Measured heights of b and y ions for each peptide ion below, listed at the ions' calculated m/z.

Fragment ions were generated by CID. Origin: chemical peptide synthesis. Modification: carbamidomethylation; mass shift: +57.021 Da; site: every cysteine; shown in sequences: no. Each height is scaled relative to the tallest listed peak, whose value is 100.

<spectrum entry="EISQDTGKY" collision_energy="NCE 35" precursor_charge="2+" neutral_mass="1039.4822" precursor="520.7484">
<mass>182.081 243.134 310.176 330.166 356.169 367.198 399.685 430.211 456.227 458.225 468.245 573.251 583.272 674.299 711.331 731.321 798.363 859.416</mass>
<h>100 18 20 2 9 73 86 23 5 5 55 7 82 7 16 5 98 36</h>
<annotation>"y1" "b2" "y2" "b3" "y6 2+" "y3" "y7 2+" "b8 2+" "y8 2+" "b4" "y4" "b5" "y5" "b6" "y6" "b7" "y7" "b8"</annotation>
</spectrum>

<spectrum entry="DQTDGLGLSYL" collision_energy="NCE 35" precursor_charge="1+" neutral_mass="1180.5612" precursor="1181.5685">
<mass>460.167 552.303 630.273 665.387 687.294 722.408 800.378 837.435 887.411 938.483 1050.474 1066.542</mass>
<h>3 4 19 6 10 17 74 10 77 28 100 3</h>
<annotation>"b4" "y5" "b6" "y6" "b7" "y7" "b8" "y8" "b9" "y9" "b10" "y10"</annotation>
</spectrum>

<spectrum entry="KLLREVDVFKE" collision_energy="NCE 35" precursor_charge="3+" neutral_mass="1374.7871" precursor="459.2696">
<mass>148.060 242.186 276.155 370.245 423.224 427.758 477.293 511.371 522.292 550.827 567.811 614.874 624.353 637.319 736.388 739.482 854.509 953.578 1100.646</mass>
<h>16 1 18 4 6 16 7 4 15 17 51 44 100 9 2 1 2 4 8</h>
<annotation>"y1" "b2" "y2" "b6 2+" "y3" "b7 2+" "b8 2+" "b4" "y4" "b9 2+" "y9 2+" "b10 2+" "y10 2+" "y5" "y6" "b6" "b7" "b8" "b9"</annotation>
</spectrum>

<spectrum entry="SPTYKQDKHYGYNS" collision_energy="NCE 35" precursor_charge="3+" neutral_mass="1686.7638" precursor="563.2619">
<mass>185.092 220.093 410.695 434.701 440.178 449.203 474.743 492.215 543.272 577.298 603.241 620.291 624.804 653.315 701.823 705.357 734.846 740.300 752.347 791.868 800.873 820.384 948.479</mass>
<h>6 2 1 15 1 2 5 3 11 1 3 3 8 6 22 1 63 2 17 100 9 11 2</h>
<annotation>"b2" "y2" "b7 2+" "y7 2+" "y4" "b4" "b8 2+" "y8 2+" "b9 2+" "b5" "y5" "y10 2+" "b10 2+" "b11 2+" "y11 2+" "b6" "b12 2+" "y6" "y12 2+" "b13 2+" "y13 2+" "b7" "b8"</annotation>
</spectrum>